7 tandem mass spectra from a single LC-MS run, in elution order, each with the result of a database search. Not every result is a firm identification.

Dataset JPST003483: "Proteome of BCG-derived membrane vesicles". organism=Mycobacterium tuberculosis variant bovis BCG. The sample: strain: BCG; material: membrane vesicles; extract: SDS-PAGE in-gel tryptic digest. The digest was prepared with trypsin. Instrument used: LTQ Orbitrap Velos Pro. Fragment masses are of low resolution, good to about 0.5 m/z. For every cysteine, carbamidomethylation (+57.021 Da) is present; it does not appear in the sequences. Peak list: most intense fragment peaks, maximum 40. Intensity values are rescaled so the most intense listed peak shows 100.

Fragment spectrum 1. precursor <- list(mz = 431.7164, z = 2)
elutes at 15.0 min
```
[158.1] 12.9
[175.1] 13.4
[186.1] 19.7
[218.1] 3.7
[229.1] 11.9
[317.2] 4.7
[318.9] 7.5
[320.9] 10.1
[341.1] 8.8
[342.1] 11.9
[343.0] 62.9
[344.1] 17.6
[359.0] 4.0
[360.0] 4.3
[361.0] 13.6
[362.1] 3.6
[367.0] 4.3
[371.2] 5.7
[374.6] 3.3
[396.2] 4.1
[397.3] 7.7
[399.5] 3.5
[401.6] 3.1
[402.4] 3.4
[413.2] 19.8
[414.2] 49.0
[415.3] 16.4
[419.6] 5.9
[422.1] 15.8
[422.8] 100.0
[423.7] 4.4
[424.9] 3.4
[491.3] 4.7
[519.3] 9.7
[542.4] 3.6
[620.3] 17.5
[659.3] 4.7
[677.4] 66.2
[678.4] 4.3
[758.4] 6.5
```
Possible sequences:
1. NAGTSDVAK | 95%
Theoretical neutral mass: 861.4192 Da | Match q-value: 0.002 | Protein: Heme uptake protein MmpL11 (mmpL11, P9WJT9) | Taxon: Mycobacterium tuberculosis
Assignments:
```
[158.1] 12.9 <a2>
[175.1] 13.4 <?>
[186.1] 19.7 <b2>
[218.1] 3.7 <y2>
[229.1] 11.9 <?>
[317.2] 4.7 <y3>
[318.9] 7.5 <?>
[320.9] 10.1 <?>
[341.1] 8.8 <?>
[342.1] 11.9 <?>
[343.0] 62.9 <?>
[344.1] 17.6 <?>
[359.0] 4.0 <?>
[360.0] 4.3 <?>
[361.0] 13.6 <?>
[362.1] 3.6 <?>
[367.0] 4.3 <?>
[371.2] 5.7 <?>
[374.6] 3.3 <?>
[396.2] 4.1 <?>
[397.3] 7.7 <?>
[399.5] 3.5 <?>
[401.6] 3.1 <?>
[402.4] 3.4 <?>
[413.2] 19.8 <b5-18>
[414.2] 49.0 <b5-17 or y4-18>
[415.3] 16.4 <?>
[419.6] 5.9 <?>
[422.1] 15.8 <?>
[422.8] 100.0 <prec-18^2>
[423.7] 4.4 <?>
[424.9] 3.4 <?>
[491.3] 4.7 <?>
[519.3] 9.7 <y5>
[542.4] 3.6 <?>
[620.3] 17.5 <y6>
[659.3] 4.7 <y7-18>
[677.4] 66.2 <y7>
[678.4] 4.3 <y7+i>
[758.4] 6.5 <?>
```

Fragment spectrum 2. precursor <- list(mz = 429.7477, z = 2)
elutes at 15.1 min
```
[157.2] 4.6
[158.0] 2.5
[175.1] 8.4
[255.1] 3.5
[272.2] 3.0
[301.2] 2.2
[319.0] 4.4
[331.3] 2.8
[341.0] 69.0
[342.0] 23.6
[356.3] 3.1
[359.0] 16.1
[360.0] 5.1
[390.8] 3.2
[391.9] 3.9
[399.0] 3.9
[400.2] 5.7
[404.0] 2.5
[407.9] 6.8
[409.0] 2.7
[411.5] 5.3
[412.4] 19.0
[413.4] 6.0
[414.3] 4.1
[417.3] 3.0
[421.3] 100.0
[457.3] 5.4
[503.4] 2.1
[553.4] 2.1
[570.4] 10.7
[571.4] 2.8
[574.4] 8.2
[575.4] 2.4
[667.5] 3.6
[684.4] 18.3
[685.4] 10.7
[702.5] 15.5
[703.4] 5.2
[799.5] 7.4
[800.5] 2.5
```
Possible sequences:
1. RQATLNR | 98%
Theoretical neutral mass: 857.4831 Da | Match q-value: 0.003
Assignments:
```
[157.2] 4.6 <y1-18>
[158.0] 2.5 <?>
[175.1] 8.4 <y1>
[255.1] 3.5 <?>
[272.2] 3.0 <y2-17>
[301.2] 2.2 <?>
[319.0] 4.4 <?>
[331.3] 2.8 <?>
[341.0] 69.0 <?>
[342.0] 23.6 <?>
[356.3] 3.1 <b3>
[359.0] 16.1 <?>
[360.0] 5.1 <?>
[390.8] 3.2 <?>
[391.9] 3.9 <?>
[399.0] 3.9 <?>
[400.2] 5.7 <?>
[404.0] 2.5 <?>
[407.9] 6.8 <?>
[409.0] 2.7 <?>
[411.5] 5.3 <?>
[412.4] 19.0 <?>
[413.4] 6.0 <?>
[414.3] 4.1 <?>
[417.3] 3.0 <?>
[421.3] 100.0 <?>
[457.3] 5.4 <b4>
[503.4] 2.1 <y4>
[553.4] 2.1 <b5-17>
[570.4] 10.7 <b5>
[571.4] 2.8 <b5+i>
[574.4] 8.2 <y5>
[575.4] 2.4 <y5+i>
[667.5] 3.6 <b6-17>
[684.4] 18.3 <b6>
[685.4] 10.7 <b6+i>
[702.5] 15.5 <y6>
[703.4] 5.2 <y6+i>
[799.5] 7.4 <?>
[800.5] 2.5 <?>
```

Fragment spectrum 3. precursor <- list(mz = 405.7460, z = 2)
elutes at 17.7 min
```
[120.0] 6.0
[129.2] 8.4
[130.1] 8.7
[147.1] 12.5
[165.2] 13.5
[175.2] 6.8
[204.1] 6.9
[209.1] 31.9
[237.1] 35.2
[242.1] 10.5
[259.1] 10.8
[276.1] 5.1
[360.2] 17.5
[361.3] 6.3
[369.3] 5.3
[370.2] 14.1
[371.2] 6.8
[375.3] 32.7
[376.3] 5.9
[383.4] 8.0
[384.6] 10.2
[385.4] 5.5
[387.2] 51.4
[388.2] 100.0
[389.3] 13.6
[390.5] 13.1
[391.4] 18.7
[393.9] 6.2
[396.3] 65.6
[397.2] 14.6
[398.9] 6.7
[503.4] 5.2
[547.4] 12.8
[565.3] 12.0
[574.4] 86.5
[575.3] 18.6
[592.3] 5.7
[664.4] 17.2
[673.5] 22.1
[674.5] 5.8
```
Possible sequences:
1. HVAGSIVK | 90%
Theoretical neutral mass: 809.4759 Da | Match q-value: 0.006 | Protein: Ribonuclease P protein component (rnpA, P9WGZ3) | Taxon: Mycobacterium tuberculosis
Assignments:
```
[120.0] 6.0 <?>
[129.2] 8.4 <y1-18>
[130.1] 8.7 <y1-17>
[147.1] 12.5 <y1>
[165.2] 13.5 <?>
[175.2] 6.8 <?>
[204.1] 6.9 <?>
[209.1] 31.9 <a2>
[237.1] 35.2 <b2>
[242.1] 10.5 <?>
[259.1] 10.8 <?>
[276.1] 5.1 <?>
[360.2] 17.5 <?>
[361.3] 6.3 <?>
[369.3] 5.3 <?>
[370.2] 14.1 <?>
[371.2] 6.8 <?>
[375.3] 32.7 <?>
[376.3] 5.9 <?>
[383.4] 8.0 <?>
[384.6] 10.2 <?>
[385.4] 5.5 <?>
[387.2] 51.4 <?>
[388.2] 100.0 <?>
[389.3] 13.6 <?>
[390.5] 13.1 <?>
[391.4] 18.7 <?>
[393.9] 6.2 <?>
[396.3] 65.6 <prec-18^2>
[397.2] 14.6 <?>
[398.9] 6.7 <?>
[503.4] 5.2 <y5>
[547.4] 12.8 <b6-18>
[565.3] 12.0 <b6>
[574.4] 86.5 <y6>
[575.3] 18.6 <y6+i>
[592.3] 5.7 <?>
[664.4] 17.2 <b7>
[673.5] 22.1 <y7>
[674.5] 5.8 <y7+i>
```

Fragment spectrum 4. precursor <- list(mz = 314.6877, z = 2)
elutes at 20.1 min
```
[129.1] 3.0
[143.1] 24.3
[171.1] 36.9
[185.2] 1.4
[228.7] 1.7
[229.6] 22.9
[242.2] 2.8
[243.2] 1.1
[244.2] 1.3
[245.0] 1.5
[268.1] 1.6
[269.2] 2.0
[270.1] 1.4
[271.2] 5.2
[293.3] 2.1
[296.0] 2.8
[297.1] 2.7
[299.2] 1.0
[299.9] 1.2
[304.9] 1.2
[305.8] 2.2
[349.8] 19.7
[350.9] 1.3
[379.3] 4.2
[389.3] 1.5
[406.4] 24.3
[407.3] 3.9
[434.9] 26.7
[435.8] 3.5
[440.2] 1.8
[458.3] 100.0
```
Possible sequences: no reliable match

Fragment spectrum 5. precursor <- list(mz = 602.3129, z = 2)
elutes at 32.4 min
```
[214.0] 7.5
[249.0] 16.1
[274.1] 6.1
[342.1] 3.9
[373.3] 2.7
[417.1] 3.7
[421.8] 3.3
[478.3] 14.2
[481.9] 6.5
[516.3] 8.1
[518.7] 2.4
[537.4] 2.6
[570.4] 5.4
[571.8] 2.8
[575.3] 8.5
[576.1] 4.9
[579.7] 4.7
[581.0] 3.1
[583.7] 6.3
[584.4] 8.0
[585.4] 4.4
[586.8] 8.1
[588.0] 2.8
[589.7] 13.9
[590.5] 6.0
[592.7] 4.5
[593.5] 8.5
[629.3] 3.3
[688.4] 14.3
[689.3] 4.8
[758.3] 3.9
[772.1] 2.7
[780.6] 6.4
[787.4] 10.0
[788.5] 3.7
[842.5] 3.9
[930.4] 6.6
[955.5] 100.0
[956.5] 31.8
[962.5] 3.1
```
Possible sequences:
1. TM[+15.9949]PAVIWDVR | 90%
Theoretical neutral mass: 1202.6118 Da | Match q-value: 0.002 | Protein: Methanethiol S-methyltransferase (mddA, O05883) | Taxon: Mycobacterium tuberculosis
Assignments:
```
[214.0] 7.5 <?>
[249.0] 16.1 <b2>
[274.1] 6.1 <y2>
[342.1] 3.9 <?>
[373.3] 2.7 <?>
[417.1] 3.7 <b4>
[421.8] 3.3 <?>
[478.3] 14.2 <y8^2>
[481.9] 6.5 <?>
[516.3] 8.1 <b5>
[518.7] 2.4 <?>
[537.4] 2.6 <?>
[570.4] 5.4 <?>
[571.8] 2.8 <?>
[575.3] 8.5 <y4>
[576.1] 4.9 <?>
[579.7] 4.7 <?>
[581.0] 3.1 <?>
[583.7] 6.3 <?>
[584.4] 8.0 <?>
[585.4] 4.4 <?>
[586.8] 8.1 <?>
[588.0] 2.8 <?>
[589.7] 13.9 <?>
[590.5] 6.0 <?>
[592.7] 4.5 <?>
[593.5] 8.5 <prec-18^2>
[629.3] 3.3 <b6>
[688.4] 14.3 <y5>
[689.3] 4.8 <y5+i>
[758.3] 3.9 <?>
[772.1] 2.7 <?>
[780.6] 6.4 <?>
[787.4] 10.0 <y6>
[788.5] 3.7 <y6+i>
[842.5] 3.9 <?>
[930.4] 6.6 <b8>
[955.5] 100.0 <y8>
[956.5] 31.8 <y8+i>
[962.5] 3.1 <?>
```

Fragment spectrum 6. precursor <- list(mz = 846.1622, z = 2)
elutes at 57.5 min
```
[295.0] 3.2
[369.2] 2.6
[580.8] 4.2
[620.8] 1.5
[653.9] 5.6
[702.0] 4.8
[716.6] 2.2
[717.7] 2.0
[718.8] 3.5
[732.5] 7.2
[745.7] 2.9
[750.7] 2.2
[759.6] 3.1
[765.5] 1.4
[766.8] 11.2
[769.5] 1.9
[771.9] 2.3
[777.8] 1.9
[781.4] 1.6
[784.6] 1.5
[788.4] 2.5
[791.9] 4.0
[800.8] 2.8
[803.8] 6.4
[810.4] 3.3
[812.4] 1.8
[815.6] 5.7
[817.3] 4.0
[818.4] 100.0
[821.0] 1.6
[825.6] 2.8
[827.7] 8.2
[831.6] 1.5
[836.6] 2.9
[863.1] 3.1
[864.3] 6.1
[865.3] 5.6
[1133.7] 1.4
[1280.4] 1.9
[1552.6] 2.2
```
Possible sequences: no peptide assigned

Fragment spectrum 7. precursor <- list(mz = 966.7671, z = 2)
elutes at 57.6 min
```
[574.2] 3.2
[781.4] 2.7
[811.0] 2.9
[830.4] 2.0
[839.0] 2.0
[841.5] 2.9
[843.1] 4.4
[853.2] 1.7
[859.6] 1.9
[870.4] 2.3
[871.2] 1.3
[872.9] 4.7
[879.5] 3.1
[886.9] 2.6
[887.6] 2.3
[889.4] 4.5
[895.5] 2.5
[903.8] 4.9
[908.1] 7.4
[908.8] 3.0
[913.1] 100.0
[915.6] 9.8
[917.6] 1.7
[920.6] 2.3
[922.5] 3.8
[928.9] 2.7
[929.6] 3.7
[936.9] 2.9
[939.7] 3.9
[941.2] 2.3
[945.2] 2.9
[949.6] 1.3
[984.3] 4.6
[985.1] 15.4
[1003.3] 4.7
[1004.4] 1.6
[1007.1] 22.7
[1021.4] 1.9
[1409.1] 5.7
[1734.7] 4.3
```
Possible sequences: not identified